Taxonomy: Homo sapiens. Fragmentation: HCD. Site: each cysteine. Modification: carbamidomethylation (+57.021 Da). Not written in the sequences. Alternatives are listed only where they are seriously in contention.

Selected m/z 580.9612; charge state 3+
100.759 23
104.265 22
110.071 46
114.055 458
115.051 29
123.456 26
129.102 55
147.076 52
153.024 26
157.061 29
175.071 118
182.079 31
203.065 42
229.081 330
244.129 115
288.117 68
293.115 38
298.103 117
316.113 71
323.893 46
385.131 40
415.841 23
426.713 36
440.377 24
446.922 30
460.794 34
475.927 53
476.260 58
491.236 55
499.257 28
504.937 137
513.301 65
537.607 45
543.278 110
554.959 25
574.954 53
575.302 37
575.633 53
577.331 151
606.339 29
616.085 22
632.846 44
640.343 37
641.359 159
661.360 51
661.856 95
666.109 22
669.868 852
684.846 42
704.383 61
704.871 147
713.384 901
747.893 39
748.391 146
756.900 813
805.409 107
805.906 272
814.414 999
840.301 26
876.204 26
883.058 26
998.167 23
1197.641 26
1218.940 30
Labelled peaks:
- 147.076: y1
- 244.129: y2
- 513.301: y9^2
- 577.331: y10^2
- 641.359: y11^2
- 669.868: y12^2
- 713.384: y13^2
- 475.927: y13^3
- 756.900: y14^2
- 504.937: y14^3
- 814.414: y15^2
- 543.278: y15^3
- 114.055: b1
- 229.081: b2
- 316.113: b3
- 632.846: y11-NH3^2
- 661.360: y12-NH3^2
- 704.383: y13-H2O^2
- 704.871: y13-NH3^2
- 747.893: y14-H2O^2
- 748.391: y14-NH3^2
- 805.409: y15-H2O^2
- 805.906: y15-NH3^2
- 298.103: b3-H2O
- 385.131: b4-H2O
- 288.117: a3
- 574.954: prec-H2O^3
- 157.061: int. SS-H2O
- 175.071: int. SS
- 203.065: int. DS
- 476.260: y13^3 iso1
Putative peptide: (ac)-ADSSGQQGKGRRVQPQ [99%]
Modifications: acetylation on the N-terminus; Theoretical neutral mass: 1739.8663 Da; Share of listed intensity explained: 85%